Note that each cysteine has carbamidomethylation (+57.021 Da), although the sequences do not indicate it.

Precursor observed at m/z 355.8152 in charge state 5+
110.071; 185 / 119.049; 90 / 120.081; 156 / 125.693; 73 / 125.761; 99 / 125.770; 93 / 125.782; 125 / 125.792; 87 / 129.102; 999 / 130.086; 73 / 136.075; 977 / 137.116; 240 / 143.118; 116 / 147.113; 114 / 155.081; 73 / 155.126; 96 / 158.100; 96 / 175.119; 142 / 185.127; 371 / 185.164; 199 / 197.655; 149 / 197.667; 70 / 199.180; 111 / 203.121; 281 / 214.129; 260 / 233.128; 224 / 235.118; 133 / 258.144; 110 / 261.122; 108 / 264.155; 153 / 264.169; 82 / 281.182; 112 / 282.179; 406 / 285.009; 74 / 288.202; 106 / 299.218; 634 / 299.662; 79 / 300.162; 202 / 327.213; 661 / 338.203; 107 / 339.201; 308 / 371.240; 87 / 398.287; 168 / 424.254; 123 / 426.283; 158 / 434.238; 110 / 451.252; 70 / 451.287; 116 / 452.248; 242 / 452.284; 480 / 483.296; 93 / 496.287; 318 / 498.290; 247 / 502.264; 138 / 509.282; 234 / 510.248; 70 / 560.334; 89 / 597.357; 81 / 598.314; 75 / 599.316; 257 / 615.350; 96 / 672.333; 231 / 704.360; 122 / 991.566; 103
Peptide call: RGLVMVKPGSIKPHQK
Estimated confidence: 90%
Calculated monoisotopic mass: 1774.0400 Da | Precursor mass error: -0.2 ppm | Backbone bonds with an ion: 7 of 15 | Protein: Elongation factor Tu, mitochondrial (TUFM, P49411) | Position in protein: 339-354 | Residues the ladder does not order: R1-G2, M5-V6, P8-K12, P13-Q15
Peaks accounted for:
110.071 → imm(H)
129.102 → y1-18
130.086 → y1-17
147.113 → y1
214.129 → b2
258.144 → y2-17
299.218 → a3
327.213 → b3
398.287 → a4
426.283 → b4
496.287 → y9^2
509.282 → y4
560.334 → y10^2
991.566 → y9

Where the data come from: The sample analysed here came from Homo sapiens. Conditions of this sample: material: Burkitt lymphoma cells; extract: whole proteome; method: Q Exactive LC-MS/MS. enzyme=trypsin. Spectra were acquired by HCD fragmentation.